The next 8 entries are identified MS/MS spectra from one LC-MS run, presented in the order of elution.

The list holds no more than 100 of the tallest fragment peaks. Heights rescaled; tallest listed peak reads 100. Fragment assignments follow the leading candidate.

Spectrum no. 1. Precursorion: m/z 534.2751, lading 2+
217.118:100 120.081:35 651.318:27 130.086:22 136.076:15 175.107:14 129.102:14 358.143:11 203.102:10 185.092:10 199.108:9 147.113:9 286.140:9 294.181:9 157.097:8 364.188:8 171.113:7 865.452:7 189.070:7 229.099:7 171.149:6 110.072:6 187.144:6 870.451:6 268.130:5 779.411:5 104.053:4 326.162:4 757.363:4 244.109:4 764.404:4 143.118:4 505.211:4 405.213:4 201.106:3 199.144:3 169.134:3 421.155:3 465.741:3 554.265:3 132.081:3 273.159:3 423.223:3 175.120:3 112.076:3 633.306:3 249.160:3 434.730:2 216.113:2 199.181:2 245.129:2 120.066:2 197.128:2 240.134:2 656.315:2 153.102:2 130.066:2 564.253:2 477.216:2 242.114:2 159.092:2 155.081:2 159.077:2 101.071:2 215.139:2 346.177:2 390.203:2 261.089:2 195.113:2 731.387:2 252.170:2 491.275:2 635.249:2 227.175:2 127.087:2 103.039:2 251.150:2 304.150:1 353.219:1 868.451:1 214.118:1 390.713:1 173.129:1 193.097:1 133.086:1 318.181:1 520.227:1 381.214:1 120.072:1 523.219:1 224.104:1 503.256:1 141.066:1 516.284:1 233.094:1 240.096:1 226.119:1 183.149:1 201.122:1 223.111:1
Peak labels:
m/z 147.113: y1 +K
m/z 294.181: y2 +F
m/z 423.223: y3 +E
m/z 554.265: y4 +M
m/z 651.318: y5 +P
m/z 326.162: y5(2+)
m/z 764.404: y6 +L
m/z 865.452: y7 +T
m/z 203.102: b2 +TT
m/z 304.150: b3 +T
m/z 129.102: y1-H2O
m/z 130.086: y1-NH3
m/z 405.213: y3-H2O
m/z 633.306: y5-H2O
m/z 185.092: b2-H2O
m/z 286.140: b3-H2O
m/z 175.107: a2
m/z 358.143: internal-PME
m/z 505.211: internal-PMEF
m/z 104.053: imm M
m/z 120.081: imm F
Best hit: TTTLPMEFK (near certain, 99%)
Modified residues: none | Error: -1.2 ppm | Share of listed intensity explained: 39%

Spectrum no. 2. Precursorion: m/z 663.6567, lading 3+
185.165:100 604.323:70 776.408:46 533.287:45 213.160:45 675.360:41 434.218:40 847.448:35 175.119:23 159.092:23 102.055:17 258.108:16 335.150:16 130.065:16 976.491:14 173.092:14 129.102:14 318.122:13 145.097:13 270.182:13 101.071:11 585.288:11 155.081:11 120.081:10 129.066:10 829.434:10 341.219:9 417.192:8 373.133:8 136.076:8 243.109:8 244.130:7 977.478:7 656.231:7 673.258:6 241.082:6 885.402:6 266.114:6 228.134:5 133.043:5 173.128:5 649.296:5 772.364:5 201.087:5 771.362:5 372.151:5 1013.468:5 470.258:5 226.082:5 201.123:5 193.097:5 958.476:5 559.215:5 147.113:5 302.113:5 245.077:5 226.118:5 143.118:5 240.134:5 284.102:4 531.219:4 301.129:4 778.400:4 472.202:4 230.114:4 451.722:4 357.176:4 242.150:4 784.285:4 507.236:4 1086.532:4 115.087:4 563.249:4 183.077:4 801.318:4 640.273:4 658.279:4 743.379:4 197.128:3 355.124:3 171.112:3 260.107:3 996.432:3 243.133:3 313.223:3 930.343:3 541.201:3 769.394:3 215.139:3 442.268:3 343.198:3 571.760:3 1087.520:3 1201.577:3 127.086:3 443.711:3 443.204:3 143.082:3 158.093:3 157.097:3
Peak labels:
m/z 175.119: y1 +R
m/z 335.150: y2 +C(+57.02)
m/z 434.218: y3 +V
m/z 533.287: y4 +V
m/z 604.323: y5 +A
m/z 675.360: y6 +A
m/z 776.408: y7 +T
m/z 847.448: y8 +A
m/z 976.491: y9 +E
m/z 213.160: b2 +IV
m/z 270.182: b3 +G
m/z 341.219: b4 +A
m/z 470.258: b5 +E
m/z 585.288: b6 +D
m/z 771.362: b7 +W
m/z 1013.468: b9 +NQ
m/z 158.093: y1-NH3
m/z 318.122: y2-NH3
m/z 417.192: y3-NH3
m/z 829.434: y8-H2O
m/z 958.476: y9-H2O
m/z 1086.532: y10-H2O
m/z 1087.520: y10-NH3
m/z 185.165: a2
m/z 313.223: a4
m/z 442.268: a5
m/z 115.087: internal-AA-CO
m/z 129.066: internal-GA
m/z 129.102: internal-VG-CO
m/z 143.082: internal-AA
m/z 143.118: internal-AV-CO
m/z 145.097: internal-AT-CO
m/z 155.081: internal-AT-H2O
m/z 157.097: internal-VG
m/z 171.112: internal-AV
m/z 173.092: internal-AT
m/z 183.077: internal-AE-H2O
m/z 201.087: internal-AE
m/z 226.118: internal-ATA-H2O
m/z 228.134: internal-VGA
m/z 230.114: internal-QE-CO
m/z 242.150: internal-AAV
m/z 243.109: internal-NQ
m/z 244.130: internal-ATA
m/z 245.077: internal-ED
m/z 258.108: internal-QE
m/z 260.107: internal-VC(+57.02)
m/z 301.129: internal-WN
m/z 302.113: internal-DW
m/z 343.198: internal-TAAV
m/z 357.176: internal-VGAE
m/z 372.151: internal-NQE
m/z 373.133: internal-GAED
m/z 101.071: imm Q
m/z 102.055: imm E
m/z 133.043: imm C(cam)
m/z 159.092: imm W
m/z 772.364: b7 isotope
Best hit: IVGAEDWNQEATAAVVC(+57.02)R (near certain, 99%)
Modified residues: carbamidomethylation on C17 | Error: +3.1 ppm | Share of listed intensity explained: 80%

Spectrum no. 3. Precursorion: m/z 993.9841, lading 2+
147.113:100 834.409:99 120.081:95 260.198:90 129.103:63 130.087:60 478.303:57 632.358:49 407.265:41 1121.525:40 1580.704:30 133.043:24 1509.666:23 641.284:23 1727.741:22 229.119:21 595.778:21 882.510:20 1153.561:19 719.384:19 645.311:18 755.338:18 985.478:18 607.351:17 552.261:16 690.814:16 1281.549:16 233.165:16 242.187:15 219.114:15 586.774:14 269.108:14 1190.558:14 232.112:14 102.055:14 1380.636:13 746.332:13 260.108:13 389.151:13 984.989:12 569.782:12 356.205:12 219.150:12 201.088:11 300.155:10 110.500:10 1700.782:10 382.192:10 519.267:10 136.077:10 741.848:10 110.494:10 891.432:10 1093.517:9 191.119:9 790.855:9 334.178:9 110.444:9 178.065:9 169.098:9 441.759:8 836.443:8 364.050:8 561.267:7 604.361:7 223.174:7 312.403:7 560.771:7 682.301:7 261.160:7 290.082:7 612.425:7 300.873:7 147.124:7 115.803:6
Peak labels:
m/z 147.113: y1 +K
m/z 260.198: y2 +L
m/z 407.265: y3 +F
m/z 478.303: y4 +A
m/z 607.351: y5 +E
m/z 1153.561: y10
m/z 356.205: b3 +RAQ
m/z 519.267: b4 +Y
m/z 632.358: b5 +I
m/z 719.384: b6 +S
m/z 834.409: b7 +D
m/z 891.432: b8 +G
m/z 1121.525: b10 +TE
m/z 561.267: b10(2+)
m/z 1281.549: b11 +C(+57.02)
m/z 641.284: b11(2+)
m/z 1380.636: b12 +V
m/z 690.814: b12(2+)
m/z 1509.666: b13 +E
m/z 755.338: b13(2+)
m/z 1580.704: b14 +A
m/z 790.855: b14(2+)
m/z 129.103: y1-H2O
m/z 130.087: y1-NH3
m/z 242.187: y2-H2O
m/z 552.261: b10-H2O(2+)
m/z 682.301: b12-NH3(2+)
m/z 746.332: b13-H2O(2+)
m/z 604.361: a5
m/z 984.989: precursor-H2O(2+)
m/z 985.478: precursor-NH3(2+)
m/z 191.119: internal-AF-CO
m/z 201.088: internal-EA
m/z 219.114: internal-AF
m/z 229.119: internal-VE
m/z 232.112: internal-C(+57.02)V-CO
m/z 233.165: internal-FL-CO
m/z 260.108: internal-C(+57.02)V
m/z 261.160: internal-FL
m/z 290.082: internal-EC(+57.02)
m/z 300.155: internal-VEA
m/z 389.151: internal-EC(+57.02)V
m/z 102.055: imm E
m/z 120.081: imm F
m/z 133.043: imm C(cam)
m/z 136.077: imm Y
Best hit: RAQYISDGTEC(+57.02)VEAFLK (near certain, 99%)
Modified residues: carbamidomethylation on C11 | Error: +1.0 ppm | Share of listed intensity explained: 79%

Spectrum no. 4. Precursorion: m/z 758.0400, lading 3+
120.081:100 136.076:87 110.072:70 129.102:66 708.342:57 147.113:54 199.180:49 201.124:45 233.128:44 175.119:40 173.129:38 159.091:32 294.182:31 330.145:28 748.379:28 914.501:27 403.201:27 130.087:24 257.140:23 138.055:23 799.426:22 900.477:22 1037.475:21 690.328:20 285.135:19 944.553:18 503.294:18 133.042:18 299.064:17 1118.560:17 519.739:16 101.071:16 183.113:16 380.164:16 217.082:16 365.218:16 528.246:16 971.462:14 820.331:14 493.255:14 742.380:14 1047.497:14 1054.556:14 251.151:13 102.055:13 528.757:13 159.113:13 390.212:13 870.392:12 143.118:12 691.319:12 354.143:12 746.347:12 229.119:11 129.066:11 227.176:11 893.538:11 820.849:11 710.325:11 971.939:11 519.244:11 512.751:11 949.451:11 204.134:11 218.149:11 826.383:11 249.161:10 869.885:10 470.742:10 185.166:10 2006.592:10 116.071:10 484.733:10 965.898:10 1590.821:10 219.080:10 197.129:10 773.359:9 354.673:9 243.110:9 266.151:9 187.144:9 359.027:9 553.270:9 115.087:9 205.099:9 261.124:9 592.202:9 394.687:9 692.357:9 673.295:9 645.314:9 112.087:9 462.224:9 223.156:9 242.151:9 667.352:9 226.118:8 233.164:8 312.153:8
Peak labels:
m/z 147.113: y1 +K
m/z 294.182: y2 +F
m/z 365.218: y3 +A
m/z 183.113: y3(2+)
m/z 799.426: y7
m/z 900.477: y8 +T
m/z 1047.497: y9 +M(+15.99)
m/z 1118.560: y10 +A
m/z 243.110: b2 +NQ
m/z 380.164: b3 +H
m/z 493.255: b4 +L
m/z 708.342: b6 +TN
m/z 354.673: b6(2+)
m/z 403.201: b7(2+) +P
m/z 484.733: b8(2+) +Y
m/z 528.246: b9(2+) +S
m/z 129.102: y1-H2O
m/z 130.087: y1-NH3
m/z 1054.556: y10-CH4SO
m/z 690.328: b6-H2O
m/z 691.319: b6-NH3
m/z 394.687: b7-NH3(2+)
m/z 1037.475: b9-H2O
m/z 519.244: b9-H2O(2+)
m/z 519.739: b9-NH3(2+)
m/z 101.071: imm Q
m/z 110.072: imm H
m/z 120.081: imm F
m/z 136.076: imm Y
Best hit: NQHLTNPYSVAM(+15.99)TSYALAFK (near certain, 99%)
Modified residues: oxidation on M12 | Error: -0.5 ppm | Share of listed intensity explained: 44%

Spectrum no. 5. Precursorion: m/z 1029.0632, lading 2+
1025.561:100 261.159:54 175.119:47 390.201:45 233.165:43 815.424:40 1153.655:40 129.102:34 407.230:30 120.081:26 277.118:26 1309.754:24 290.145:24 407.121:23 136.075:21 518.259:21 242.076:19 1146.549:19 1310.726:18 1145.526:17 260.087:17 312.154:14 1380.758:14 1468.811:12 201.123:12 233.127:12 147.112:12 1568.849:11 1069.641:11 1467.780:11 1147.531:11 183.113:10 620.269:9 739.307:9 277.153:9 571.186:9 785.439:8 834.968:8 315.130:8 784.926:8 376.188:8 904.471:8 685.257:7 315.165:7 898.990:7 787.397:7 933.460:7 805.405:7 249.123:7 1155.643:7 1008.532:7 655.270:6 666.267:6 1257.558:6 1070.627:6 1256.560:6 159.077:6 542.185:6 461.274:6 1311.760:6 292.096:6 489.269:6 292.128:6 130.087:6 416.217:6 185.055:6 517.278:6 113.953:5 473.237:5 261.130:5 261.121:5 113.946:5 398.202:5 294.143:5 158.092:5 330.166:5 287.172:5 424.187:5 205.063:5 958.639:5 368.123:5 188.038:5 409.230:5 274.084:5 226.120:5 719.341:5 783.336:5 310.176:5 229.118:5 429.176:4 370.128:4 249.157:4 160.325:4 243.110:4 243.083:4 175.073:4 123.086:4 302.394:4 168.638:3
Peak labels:
m/z 175.119: y1 +R
m/z 290.145: y2 +D
m/z 518.259: y4 +VE
m/z 815.424: y7 +PSL
m/z 1025.561: y9 +PI
m/z 1153.655: y10 +K
m/z 1309.754: y12 +GV
m/z 1568.849: y15 +TSA
m/z 784.926: y15(2+)
m/z 898.990: y17(2+) +EV
m/z 261.159: b2 +LF
m/z 390.201: b3 +E
m/z 489.269: b4 +V
m/z 805.405: b8
m/z 904.471: b9 +V
m/z 158.092: y1-NH3
m/z 1008.532: y9-NH3
m/z 787.397: b8-H2O
m/z 233.165: a2
m/z 461.274: a4
m/z 159.077: internal-SA
m/z 183.113: internal-VT-H2O
m/z 201.123: internal-VT
m/z 229.118: internal-EV
m/z 249.123: internal-FE-CO
m/z 277.118: internal-FE
m/z 312.154: internal-EVT-H2O
m/z 315.165: internal-SAGV
m/z 330.166: internal-EVT
m/z 376.188: internal-FEV
m/z 120.081: imm F
Best hit: LFEVTSAGVKPIPSLVEDR (near certain, 99%)
Modified residues: none | Error: -4.2 ppm | Share of listed intensity explained: 53%

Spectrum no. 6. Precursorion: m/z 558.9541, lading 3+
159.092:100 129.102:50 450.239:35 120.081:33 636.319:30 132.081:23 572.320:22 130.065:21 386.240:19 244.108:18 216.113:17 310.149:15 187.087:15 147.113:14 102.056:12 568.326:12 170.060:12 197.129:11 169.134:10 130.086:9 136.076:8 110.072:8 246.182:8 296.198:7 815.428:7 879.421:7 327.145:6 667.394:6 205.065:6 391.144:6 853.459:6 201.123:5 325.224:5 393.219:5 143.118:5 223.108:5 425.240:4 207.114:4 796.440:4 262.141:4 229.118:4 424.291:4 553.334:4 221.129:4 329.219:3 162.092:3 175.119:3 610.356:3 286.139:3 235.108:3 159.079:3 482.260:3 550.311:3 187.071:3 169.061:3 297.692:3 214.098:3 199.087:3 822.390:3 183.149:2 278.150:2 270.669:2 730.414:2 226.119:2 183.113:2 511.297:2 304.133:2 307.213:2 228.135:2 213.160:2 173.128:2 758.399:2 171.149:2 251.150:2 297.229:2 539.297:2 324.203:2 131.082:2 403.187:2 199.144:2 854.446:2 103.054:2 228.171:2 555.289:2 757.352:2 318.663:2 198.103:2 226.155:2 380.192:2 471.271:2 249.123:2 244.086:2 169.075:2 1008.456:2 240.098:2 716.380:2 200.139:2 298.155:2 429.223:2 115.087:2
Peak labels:
m/z 147.113: y1 +K
m/z 246.182: y2 +V
m/z 393.219: y3 +M(+15.99)
m/z 450.239: y4 +G
m/z 636.319: y5 +W
m/z 318.663: y5(2+)
m/z 879.421: y7 +GW
m/z 1008.456: y8 +E
m/z 716.380: y12(2+)
m/z 244.108: b2 +GW
m/z 568.326: b5 +KPV
m/z 667.394: b6 +V
m/z 796.440: b7 +E
m/z 853.459: b8 +G
m/z 129.102: y1-H2O
m/z 130.086: y1-NH3
m/z 228.171: y2-H2O
m/z 329.219: y3-CH4SO
m/z 386.240: y4-CH4SO
m/z 572.320: y5-CH4SO
m/z 310.149: y5-NH3(2+)
m/z 758.399: y6-CH4SO
m/z 403.187: y6-NH3(2+)
m/z 550.311: b5-H2O
m/z 216.113: a2
m/z 169.061: internal-EG-H2O
m/z 169.134: internal-PV-CO
m/z 171.149: internal-VV-CO
m/z 187.071: internal-EG
m/z 197.129: internal-PV
m/z 199.144: internal-VV
m/z 201.123: internal-VE-CO
m/z 205.065: internal-GM(+15.99)
m/z 226.155: internal-KP
m/z 229.118: internal-VE
m/z 286.139: internal-VEG
m/z 296.198: internal-PVV
m/z 304.133: internal-GM(+15.99)V
m/z 325.224: internal-KPV
m/z 391.144: internal-WGM(+15.99)
m/z 424.291: internal-KPVV
m/z 425.240: internal-PVVE
m/z 482.260: internal-PVVEG
m/z 102.056: imm E
m/z 159.092: imm W
Best hit: GWKPVVEGWWGM(+15.99)VK (near certain, 99%)
Modified residues: oxidation on M12 | Error: +1.0 ppm | Share of listed intensity explained: 67%

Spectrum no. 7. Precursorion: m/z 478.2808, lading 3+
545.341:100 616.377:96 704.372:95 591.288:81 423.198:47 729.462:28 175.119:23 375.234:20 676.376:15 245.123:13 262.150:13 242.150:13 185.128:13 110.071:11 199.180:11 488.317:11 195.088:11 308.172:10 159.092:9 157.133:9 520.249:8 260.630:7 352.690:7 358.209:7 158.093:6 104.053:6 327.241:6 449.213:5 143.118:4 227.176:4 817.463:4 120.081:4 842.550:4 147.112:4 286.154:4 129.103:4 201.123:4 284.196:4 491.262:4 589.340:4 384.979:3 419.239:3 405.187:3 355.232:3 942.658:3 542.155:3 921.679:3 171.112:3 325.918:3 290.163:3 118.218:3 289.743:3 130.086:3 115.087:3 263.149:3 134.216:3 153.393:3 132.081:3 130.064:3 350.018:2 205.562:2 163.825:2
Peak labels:
m/z 175.119: y1 +R
m/z 262.150: y2 +S
m/z 375.234: y3 +I
m/z 488.317: y4 +I
m/z 545.341: y5 +G
m/z 616.377: y6 +A
m/z 729.462: y7 +I
m/z 842.550: y8 +I
m/z 195.088: b2 +HG
m/z 308.172: b3 +L
m/z 423.198: b4 +D
m/z 520.249: b5 +P
m/z 260.630: b5(2+)
m/z 591.288: b6 +A
m/z 704.372: b7 +I
m/z 352.690: b7(2+)
m/z 817.463: b8 +I
m/z 158.093: y1-NH3
m/z 245.123: y2-NH3
m/z 358.209: y3-NH3
m/z 290.163: b3-H2O
m/z 405.187: b4-H2O
m/z 676.376: a7
m/z 143.118: internal-GL-CO
m/z 157.133: internal-AI-CO
m/z 171.112: internal-GL
m/z 185.128: internal-AI
m/z 199.180: internal-II-CO
m/z 201.123: internal-IS
m/z 227.176: internal-II
m/z 242.150: internal-IAG
m/z 284.196: internal-GII
m/z 355.232: internal-IIAG
m/z 110.071: imm H
Best hit: HGLDPAIIAGIISR (near certain, 99%)
Modified residues: none | Error: +0.5 ppm | Share of listed intensity explained: 87%

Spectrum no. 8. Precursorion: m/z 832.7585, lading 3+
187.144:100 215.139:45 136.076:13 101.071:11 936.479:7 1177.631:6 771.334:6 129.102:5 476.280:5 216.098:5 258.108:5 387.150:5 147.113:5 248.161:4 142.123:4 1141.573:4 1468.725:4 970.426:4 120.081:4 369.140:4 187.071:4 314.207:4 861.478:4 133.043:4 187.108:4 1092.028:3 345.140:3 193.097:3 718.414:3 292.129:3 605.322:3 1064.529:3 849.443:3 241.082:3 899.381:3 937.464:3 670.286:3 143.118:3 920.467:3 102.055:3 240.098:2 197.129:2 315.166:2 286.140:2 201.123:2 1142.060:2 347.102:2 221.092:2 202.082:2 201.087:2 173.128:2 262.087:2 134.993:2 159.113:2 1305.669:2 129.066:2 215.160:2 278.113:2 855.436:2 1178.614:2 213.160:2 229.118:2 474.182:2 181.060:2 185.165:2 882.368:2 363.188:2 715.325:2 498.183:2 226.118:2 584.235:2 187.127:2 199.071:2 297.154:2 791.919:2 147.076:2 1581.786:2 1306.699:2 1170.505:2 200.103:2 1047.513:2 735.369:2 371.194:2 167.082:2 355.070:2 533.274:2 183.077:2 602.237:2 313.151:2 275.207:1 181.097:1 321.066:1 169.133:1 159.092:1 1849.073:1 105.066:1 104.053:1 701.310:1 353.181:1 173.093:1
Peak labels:
m/z 147.113: y1 +K
m/z 275.207: y2 +K
m/z 476.280: y4 +SN
m/z 605.322: y5 +E
m/z 718.414: y6 +L
m/z 849.443: y7 +M
m/z 936.479: y8 +S
m/z 1064.529: y9 +Q
m/z 1177.631: y10 +L
m/z 1305.669: y11 +Q
m/z 1468.725: y12 +Y
m/z 855.436: y14(2+) +QI
m/z 1092.028: y18(2+)
m/z 1141.573: y19(2+) +V
m/z 215.139: b2 +TI
m/z 314.207: b3 +V
m/z 129.102: y1-H2O
m/z 1047.513: y9-NH3
m/z 197.129: b2-H2O
m/z 187.144: a2
m/z 159.113: internal-VS-CO
m/z 185.165: internal-IV-CO
m/z 187.108: internal-VS
m/z 202.082: internal-SN
m/z 213.160: internal-IV
m/z 216.098: internal-SQ
m/z 240.098: internal-QE-H2O
m/z 258.108: internal-QE
m/z 292.129: internal-YQ
m/z 297.154: internal-VSQ-H2O
m/z 315.166: internal-VSQ
m/z 345.140: internal-SQE
m/z 369.140: internal-QEE-H2O
m/z 387.150: internal-QEE
m/z 474.182: internal-SQEE
m/z 101.071: imm Q
m/z 102.055: imm E
m/z 104.053: imm M
m/z 136.076: imm Y
Best hit: TIVSQEEQIYQLQSMLESNKK (near certain, 99%)
Modified residues: none | Error: -1.6 ppm | Share of listed intensity explained: 68%
Looks chimeric with: GYGEVLTTC(+57.02)C(+57.02)GEAEAQTC(+57.02)FDTK/3 at m/z 833.02, with b2 221.092, y2 248.161, b3 278.113, y3 363.188, y5 670.286, y6 771.334, y8 970.426, y10 1170.505

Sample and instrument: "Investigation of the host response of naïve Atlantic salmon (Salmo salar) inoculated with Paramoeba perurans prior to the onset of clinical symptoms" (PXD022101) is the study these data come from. The material is from Salmo salar. Naive Atlantic salmon were challenged with the amoeba Paramoeba perurans, the cause of amoebic gill disease, and gill and serum were sampled from unchallenged controls and at 2, 3, 4, 7, 9, 11 and 14 days post-inoculation (four fish per timepoint). Label-free proteomics compared each timepoint with naive controls to characterise the early host immune response. This deposit holds serum runs only. Conditions of this sample: material: blood serum. The digesting enzyme was trypsin. These are HCD spectra acquired on Q Exactive.